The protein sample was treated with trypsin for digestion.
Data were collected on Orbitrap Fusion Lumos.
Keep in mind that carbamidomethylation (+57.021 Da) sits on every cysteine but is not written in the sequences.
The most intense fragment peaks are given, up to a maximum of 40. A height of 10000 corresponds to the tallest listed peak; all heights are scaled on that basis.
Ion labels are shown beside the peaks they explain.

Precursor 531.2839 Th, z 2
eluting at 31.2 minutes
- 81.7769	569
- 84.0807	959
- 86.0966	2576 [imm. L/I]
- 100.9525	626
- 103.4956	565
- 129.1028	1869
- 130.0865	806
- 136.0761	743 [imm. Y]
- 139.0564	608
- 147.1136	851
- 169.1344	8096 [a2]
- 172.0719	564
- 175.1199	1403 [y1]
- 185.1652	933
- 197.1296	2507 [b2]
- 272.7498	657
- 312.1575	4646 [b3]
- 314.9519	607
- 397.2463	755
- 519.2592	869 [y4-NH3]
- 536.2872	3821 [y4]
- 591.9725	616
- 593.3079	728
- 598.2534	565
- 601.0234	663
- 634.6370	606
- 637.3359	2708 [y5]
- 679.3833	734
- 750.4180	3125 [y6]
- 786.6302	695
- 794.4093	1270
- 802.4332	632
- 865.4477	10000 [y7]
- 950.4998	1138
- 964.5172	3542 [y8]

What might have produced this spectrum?
1. PVDITPYTR: 0.99